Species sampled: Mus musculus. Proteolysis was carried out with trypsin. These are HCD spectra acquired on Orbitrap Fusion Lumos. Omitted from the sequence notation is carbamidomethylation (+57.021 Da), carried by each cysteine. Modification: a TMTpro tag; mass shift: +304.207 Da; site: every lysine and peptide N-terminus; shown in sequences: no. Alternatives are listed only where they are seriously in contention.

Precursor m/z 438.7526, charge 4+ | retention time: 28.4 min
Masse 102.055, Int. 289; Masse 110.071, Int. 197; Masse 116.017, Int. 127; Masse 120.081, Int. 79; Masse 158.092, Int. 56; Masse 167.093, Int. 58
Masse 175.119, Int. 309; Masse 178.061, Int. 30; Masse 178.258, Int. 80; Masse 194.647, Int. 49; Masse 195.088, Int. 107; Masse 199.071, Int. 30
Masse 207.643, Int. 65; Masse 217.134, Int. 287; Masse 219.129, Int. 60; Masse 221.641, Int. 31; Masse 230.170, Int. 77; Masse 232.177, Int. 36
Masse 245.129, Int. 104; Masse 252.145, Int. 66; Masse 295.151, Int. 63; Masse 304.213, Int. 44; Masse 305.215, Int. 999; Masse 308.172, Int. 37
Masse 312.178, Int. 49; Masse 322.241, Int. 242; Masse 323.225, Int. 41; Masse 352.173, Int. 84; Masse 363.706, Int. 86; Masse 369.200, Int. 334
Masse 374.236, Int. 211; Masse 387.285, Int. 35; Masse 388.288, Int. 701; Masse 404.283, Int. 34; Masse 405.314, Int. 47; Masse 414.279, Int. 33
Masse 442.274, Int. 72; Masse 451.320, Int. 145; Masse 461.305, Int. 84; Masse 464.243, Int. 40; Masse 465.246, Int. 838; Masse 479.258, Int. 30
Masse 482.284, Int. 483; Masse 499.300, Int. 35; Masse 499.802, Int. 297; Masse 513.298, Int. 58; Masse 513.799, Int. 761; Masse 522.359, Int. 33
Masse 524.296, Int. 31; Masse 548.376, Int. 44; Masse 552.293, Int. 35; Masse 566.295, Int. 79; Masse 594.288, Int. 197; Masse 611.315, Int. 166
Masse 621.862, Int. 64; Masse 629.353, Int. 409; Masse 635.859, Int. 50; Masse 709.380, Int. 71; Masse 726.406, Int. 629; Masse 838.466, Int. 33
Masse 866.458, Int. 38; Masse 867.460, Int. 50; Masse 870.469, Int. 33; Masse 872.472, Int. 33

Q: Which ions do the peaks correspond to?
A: imm(E) 102.06; imm(H) 110.07; imm(F) 120.08; y1-NH3 158.09; int(GH-CO) 167.09; y1 175.12; int(GH) 195.09; int(PF-CO) 217.13; int(PF) 245.13; y2-NH3 295.15; cleaved tag 305.22; int(LGH) 308.17; y2 312.18; y3-NH3 352.17; y6^2 363.71; y3 369.20; b1 465.25; y4 482.28; b3^2 513.80; int(PFLGH) 552.29; a2 566.30; b2 594.29; y5 629.35; b5^2 635.86; y6-NH3 709.38; y6 726.41

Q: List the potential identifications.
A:
- CEKPFLGHR	99%

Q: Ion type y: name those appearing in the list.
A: y1, y2, y3, y4, y5 and y6.

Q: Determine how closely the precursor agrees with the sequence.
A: theoretical_mz=438.7522; error=+0.9 ppm.